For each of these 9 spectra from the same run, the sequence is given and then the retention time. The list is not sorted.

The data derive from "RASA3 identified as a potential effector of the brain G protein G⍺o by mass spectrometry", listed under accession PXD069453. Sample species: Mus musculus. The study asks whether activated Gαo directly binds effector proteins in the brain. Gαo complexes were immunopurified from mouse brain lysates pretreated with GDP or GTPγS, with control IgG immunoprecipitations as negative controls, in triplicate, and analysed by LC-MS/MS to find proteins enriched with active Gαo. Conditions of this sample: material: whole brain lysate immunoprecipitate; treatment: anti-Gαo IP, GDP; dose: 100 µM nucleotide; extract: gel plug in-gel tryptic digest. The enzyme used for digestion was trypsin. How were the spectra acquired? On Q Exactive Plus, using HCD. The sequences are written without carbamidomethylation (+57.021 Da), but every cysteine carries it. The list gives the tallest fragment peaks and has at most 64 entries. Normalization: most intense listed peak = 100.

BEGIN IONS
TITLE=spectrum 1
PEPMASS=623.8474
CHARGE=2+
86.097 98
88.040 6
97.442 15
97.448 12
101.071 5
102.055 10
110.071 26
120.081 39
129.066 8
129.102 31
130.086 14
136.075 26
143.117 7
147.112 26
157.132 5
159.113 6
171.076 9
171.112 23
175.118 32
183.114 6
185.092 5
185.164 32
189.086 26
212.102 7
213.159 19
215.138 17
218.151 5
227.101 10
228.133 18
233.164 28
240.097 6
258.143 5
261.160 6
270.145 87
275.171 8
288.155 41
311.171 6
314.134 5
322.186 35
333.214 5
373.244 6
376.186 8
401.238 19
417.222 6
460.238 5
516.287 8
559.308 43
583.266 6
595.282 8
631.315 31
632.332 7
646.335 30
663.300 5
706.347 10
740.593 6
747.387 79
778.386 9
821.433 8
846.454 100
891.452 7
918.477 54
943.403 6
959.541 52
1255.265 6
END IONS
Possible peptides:
#1 TSVIVTSPESVK, probability 99%
Fragment annotation:
- 86.097: L/I immonium
- 102.055: E immonium
- 129.102: y1-H2O+
- 130.086: y1-NH3+
- 147.112: y1+
- 171.076: b2-H2O+
- 185.092: internal-SP
- 185.164: internal-VI-CO
- 189.086: b2+
- 213.159: internal-VI
- 227.101: internal-PE
- 270.145: b3-H2O+
- 288.155: b3+
- 314.134: internal-SPE
- 333.214: y3+
- 373.244: a4+
- 401.238: b4+
- 559.308: y5+
- 646.335: y6+
- 747.387: y7+
- 846.454: y8+
- 959.541: y9+
RT (min): 69.0

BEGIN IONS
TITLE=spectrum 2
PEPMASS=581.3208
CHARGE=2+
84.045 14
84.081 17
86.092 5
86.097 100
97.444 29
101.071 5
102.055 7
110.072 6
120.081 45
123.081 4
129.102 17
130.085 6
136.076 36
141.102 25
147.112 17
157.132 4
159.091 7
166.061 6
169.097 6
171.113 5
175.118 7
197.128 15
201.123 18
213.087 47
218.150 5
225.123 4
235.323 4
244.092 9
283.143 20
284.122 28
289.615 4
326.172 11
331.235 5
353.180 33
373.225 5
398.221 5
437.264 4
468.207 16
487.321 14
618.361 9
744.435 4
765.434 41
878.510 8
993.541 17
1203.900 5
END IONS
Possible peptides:
#1 APDIFMGVLAK, probability 99%
Fragment annotation:
- 84.081: K-NH3 immonium
- 86.097: L/I immonium
- 120.081: F immonium
- 129.102: y1-H2O+
- 130.085: y1-NH3+
- 141.102: a2+
- 147.112: y1+
- 169.097: b2+
- 201.123: y2-NH3+
- 213.087: internal-PD
- 218.150: y2+
- 284.122: b3+
- 326.172: internal-PDI
- 331.235: y3+
- 487.321: y5+
- 618.361: y6+
- 765.434: y7+
- 878.510: y8+
- 993.541: y9+
RT (min): 137.4

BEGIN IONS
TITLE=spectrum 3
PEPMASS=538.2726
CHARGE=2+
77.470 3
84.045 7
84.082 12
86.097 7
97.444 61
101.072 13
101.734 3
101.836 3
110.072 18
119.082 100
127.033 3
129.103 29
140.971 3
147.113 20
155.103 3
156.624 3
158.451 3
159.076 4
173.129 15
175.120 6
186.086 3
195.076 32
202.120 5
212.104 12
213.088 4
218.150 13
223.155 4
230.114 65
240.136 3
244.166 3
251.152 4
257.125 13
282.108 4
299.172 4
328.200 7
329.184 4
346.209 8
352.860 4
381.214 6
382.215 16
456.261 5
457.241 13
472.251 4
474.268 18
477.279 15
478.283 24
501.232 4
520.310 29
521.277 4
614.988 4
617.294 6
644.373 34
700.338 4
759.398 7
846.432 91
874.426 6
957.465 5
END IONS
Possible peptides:
#1 TQSDGIQQAK, probability 99%
Fragment annotation:
- 84.045: Q-NH3 immonium
- 84.082: K-NH3 immonium
- 86.097: L/I immonium
- 101.072: Q immonium
- 129.103: y1-H2O+
- 147.113: y1+
- 202.120: a2+
- 212.104: b2-H2O+
- 213.088: b2-NH3+
- 218.150: y2+
- 230.114: b2+
- 299.172: internal-GIQ
- 328.200: y3-H2O+
- 329.184: y3-NH3+
- 346.209: y3+
- 457.241: y4-NH3+
- 474.268: y4+
- 644.373: y6+
- 759.398: y7+
- 846.432: y8+
- 957.465: y9-NH3+
RT (min): 24.0

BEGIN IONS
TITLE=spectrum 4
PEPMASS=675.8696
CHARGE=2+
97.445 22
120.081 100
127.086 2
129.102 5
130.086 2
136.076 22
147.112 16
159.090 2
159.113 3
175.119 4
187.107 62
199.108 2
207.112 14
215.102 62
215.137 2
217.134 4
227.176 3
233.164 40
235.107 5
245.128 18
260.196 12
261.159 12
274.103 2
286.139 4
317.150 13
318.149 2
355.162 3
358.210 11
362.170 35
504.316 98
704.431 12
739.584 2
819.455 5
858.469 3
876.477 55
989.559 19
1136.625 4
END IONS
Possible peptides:
#1 DVFLGDTVPFIK, probability 99%
Fragment annotation:
- 120.081: F immonium
- 129.102: y1-H2O+
- 130.086: y1-NH3+
- 147.112: y1+
- 187.107: a2+
- 215.102: b2+
- 217.134: internal-PF-CO
- 233.164: internal-FL-CO
- 245.128: internal-PF
- 260.196: y2+
- 261.159: internal-FL
- 274.103: internal-GDT
- 286.139: internal-LGD
- 358.210: internal-PFI
- 362.170: b3+
- 504.316: y4+
- 704.431: y6+
- 819.455: y7+
- 858.469: y8-H2O+
- 876.477: y8+
- 989.559: y9+
- 1136.625: y10+
RT (min): 152.6

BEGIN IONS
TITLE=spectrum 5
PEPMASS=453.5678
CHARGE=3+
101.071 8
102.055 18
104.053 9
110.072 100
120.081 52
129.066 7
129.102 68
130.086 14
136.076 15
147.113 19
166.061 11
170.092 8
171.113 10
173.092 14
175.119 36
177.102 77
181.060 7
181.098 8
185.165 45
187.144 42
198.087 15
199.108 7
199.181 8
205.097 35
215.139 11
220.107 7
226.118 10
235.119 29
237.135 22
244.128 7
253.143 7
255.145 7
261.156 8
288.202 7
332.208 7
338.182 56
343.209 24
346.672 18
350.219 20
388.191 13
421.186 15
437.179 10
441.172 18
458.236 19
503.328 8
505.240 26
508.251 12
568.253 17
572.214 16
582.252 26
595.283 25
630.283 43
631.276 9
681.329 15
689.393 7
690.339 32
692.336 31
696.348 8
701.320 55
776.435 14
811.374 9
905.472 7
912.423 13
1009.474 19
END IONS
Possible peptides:
#1 LVHPTDKFCNK, probability 99%
Fragment annotation:
- 110.072: H immonium
- 120.081: F immonium
- 129.102: y1-H2O+
- 130.086: y1-NH3+
- 147.113: y1+
- 185.165: a2+
- 244.128: y2-NH3+
- 261.156: y2+
- 332.208: b3-H2O+
- 350.219: b3+
- 421.186: y3+
- 505.240: y8++
- 568.253: y4+
- 696.348: y5+
- 811.374: y6+
- 912.423: y7+
- 1009.474: y8+
RT (min): 42.7

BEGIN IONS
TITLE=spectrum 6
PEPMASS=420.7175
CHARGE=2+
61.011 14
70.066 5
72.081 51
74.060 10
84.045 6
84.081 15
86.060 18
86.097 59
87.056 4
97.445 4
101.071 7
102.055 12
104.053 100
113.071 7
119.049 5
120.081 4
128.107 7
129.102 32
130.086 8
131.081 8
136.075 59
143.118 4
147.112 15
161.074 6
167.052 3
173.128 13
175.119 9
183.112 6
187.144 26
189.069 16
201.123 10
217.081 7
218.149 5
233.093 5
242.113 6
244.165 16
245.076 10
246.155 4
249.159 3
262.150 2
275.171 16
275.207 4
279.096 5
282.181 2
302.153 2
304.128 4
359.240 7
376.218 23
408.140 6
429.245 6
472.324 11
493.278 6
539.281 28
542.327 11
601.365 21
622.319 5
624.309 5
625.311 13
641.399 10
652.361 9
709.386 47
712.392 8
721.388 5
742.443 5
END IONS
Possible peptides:
#1 MGIYTGAK, probability 99%
Fragment annotation:
- 74.060: T immonium
- 84.081: K-NH3 immonium
- 86.097: L/I immonium
- 104.053: M immonium
- 129.102: y1-H2O+
- 130.086: y1-NH3+
- 136.075: Y immonium
- 147.112: y1+
- 161.074: a2+
- 189.069: b2+
- 201.123: y2-NH3+
- 218.149: y2+
- 275.171: y3+
- 302.153: b3+
- 376.218: y4+
- 539.281: y5+
- 652.361: y6+
- 709.386: y7+
RT (min): 51.9

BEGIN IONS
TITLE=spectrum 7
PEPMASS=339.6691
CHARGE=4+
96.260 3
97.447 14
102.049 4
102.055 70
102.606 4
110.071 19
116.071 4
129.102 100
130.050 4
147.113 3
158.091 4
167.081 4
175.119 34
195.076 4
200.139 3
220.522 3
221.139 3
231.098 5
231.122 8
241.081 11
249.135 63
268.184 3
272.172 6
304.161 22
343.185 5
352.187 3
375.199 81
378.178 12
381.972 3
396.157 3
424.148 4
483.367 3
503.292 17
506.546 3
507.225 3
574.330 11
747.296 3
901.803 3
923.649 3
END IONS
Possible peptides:
#1 KHEEEEAKAER, probability 99%
Fragment annotation:
- 102.055: E immonium
- 110.071: H immonium
- 158.091: y1-NH3+
- 175.119: y1+
- 200.139: internal-AK
- 249.135: b2-NH3+
- 304.161: y2+
- 343.185: y6-H2O++
- 352.187: y6++
- 375.199: y3+
- 378.178: b3-NH3+
- 503.292: y4+
- 507.225: b4-NH3+
- 574.330: y5+
RT (min): 14.4

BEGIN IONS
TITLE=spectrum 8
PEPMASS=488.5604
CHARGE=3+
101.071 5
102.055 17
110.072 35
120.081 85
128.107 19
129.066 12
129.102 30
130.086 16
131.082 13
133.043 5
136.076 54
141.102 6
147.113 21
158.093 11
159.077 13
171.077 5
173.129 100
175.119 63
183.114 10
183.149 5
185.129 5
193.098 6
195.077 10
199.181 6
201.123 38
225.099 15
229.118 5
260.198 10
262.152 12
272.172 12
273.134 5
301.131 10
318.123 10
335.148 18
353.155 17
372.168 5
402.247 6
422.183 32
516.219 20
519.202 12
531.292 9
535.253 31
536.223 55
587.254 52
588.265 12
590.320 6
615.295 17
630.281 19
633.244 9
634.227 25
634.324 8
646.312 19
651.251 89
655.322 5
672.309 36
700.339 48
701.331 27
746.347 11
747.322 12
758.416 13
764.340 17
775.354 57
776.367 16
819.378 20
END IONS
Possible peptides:
#1 SQHYALLDNSCR, probability 99%
Fragment annotation:
- 101.071: Q immonium
- 110.072: H immonium
- 133.043: C(cam) immonium
- 136.076: Y immonium
- 158.093: y1-NH3+
- 175.119: y1+
- 185.129: internal-AL
- 201.123: internal-LD-CO
- 229.118: internal-LD
- 273.134: internal-HY-CO
- 301.131: internal-HY
- 318.123: y2-NH3+
- 335.148: y2+
- 353.155: b3+
- 372.168: internal-HYA
- 422.183: y3+
- 516.219: b4+
- 519.202: y4-NH3+
- 536.223: y4+
- 587.254: b5+
- 633.244: y5-H2O+
- 634.227: y5-NH3+
- 651.251: y5+
- 700.339: b6+
- 764.340: y6+
RT (min): 62.4

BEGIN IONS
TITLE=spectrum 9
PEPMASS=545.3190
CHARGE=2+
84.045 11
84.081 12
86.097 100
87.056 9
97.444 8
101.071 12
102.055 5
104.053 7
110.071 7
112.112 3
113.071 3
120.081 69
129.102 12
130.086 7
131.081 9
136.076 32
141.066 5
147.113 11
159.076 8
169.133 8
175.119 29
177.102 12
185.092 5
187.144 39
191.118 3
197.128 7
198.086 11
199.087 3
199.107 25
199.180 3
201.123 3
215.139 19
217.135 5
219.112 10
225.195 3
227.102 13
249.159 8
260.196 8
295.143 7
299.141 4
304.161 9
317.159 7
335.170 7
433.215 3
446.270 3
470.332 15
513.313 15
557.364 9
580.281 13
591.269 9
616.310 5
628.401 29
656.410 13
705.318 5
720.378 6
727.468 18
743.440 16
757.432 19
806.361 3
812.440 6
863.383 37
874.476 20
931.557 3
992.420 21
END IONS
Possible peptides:
#1 GTGFVASPLLK, probability 99%
Fragment annotation:
- 84.081: K-NH3 immonium
- 86.097: L/I immonium
- 120.081: F immonium
- 129.102: y1-H2O+
- 130.086: y1-NH3+
- 131.081: a2+
- 141.066: b2-H2O+
- 147.113: y1+
- 159.076: b2+
- 198.086: b3-H2O+
- 199.087: b3-H2O+ 13C
- 260.196: y2+
- 470.332: y4+
- 557.364: y5+
- 628.401: y6+
- 727.468: y7+
- 931.557: y9+
RT (min): 105.8